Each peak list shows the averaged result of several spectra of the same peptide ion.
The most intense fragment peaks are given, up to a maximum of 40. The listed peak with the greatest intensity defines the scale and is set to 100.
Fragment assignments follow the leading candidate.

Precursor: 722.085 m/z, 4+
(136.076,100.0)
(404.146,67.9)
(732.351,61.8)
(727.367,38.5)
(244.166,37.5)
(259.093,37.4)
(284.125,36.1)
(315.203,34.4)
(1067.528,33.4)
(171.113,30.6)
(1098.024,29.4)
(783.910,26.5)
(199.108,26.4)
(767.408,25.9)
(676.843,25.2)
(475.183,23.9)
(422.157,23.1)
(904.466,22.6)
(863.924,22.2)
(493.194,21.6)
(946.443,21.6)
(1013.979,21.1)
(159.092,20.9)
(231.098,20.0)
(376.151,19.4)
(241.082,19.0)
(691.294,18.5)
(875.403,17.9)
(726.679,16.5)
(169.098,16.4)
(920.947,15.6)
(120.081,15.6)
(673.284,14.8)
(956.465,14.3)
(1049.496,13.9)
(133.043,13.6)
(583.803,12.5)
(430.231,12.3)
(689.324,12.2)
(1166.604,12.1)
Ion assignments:
136.076  imm(Y)
404.146  b3-18
732.351  y19^3
727.367  y12^2
244.166  y2
259.093  b2
284.125  internal PAD
315.203  y3
1067.528  y9
171.113  internal PT-28
1098.024  y19^2
783.910  y13^2
199.108  internal PT
767.408  y7
676.843  y11^2
475.183  b4-18
422.157  b3
904.466  y8
863.924  y14^2
493.194  b4
1013.979  y17^2
159.092  imm(W)
231.098  a2
241.082  b2-18
691.294  b6
169.098  internal AP
920.947  y15^2
673.284  b6-18
956.465  y16^2
1049.496  y18^2
133.043  imm(C(cam))
583.803  y10^2
430.231  y4
1166.604  y10
Potential peptides:
  EEYAPTPADANC[Carbamidomethyl]LTWVYHSHIDAPK (confident, 99%)
Modified residues: carbamidomethylation on C12
Taxon: Homo sapiens

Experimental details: Origin (species): Homo sapiens. Method used for fragmentation: HCD.